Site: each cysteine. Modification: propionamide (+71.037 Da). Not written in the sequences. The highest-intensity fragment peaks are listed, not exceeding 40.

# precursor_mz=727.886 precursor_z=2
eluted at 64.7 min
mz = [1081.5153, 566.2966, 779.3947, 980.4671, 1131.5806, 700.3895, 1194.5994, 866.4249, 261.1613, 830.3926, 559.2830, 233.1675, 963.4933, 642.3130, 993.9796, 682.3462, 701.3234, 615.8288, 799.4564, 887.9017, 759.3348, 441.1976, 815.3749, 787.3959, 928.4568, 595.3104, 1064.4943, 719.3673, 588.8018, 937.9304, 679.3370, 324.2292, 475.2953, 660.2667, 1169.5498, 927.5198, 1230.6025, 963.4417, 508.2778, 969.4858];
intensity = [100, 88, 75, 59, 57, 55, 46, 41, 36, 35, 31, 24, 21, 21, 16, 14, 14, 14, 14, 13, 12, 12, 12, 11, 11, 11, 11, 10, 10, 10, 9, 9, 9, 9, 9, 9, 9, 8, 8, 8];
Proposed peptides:
#1 FLITNSPSSFVDK, probability 99%
Modified residues: none
Elemental formula: C67H103N15O21
Calculated mass: 1453.7453 Da
Bond coverage: 8 of 12
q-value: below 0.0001
Source protein: 5'-nucleotidase domain-containing protein 3 (NT5DC3, Q86UY8)
Residues: 296-308
Observed mass: 1453.757 Da
Fragment matches: y10 1081.5153, y7 779.3947, y9 980.4671, y11 1194.5994, y8 866.4249, b2 261.1613, a2 233.1675, y6 682.3462, y5 595.3104, y10-NH3 1064.4943, parent-NH3++ 719.3673, y11-H2O++ 588.8018, b4 475.2953, y9-NH3 963.4417, y4 508.2778

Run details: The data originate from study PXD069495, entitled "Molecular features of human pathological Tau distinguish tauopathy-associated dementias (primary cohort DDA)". The sample analysed here came from Homo sapiens. Experimental condition: material: cerebral cortex; clinical group: Alzheimer disease; extract: sarkosyl-insoluble fraction. The protein sample was treated with trypsin for digestion. The peptides were measured on timsTOF Pro.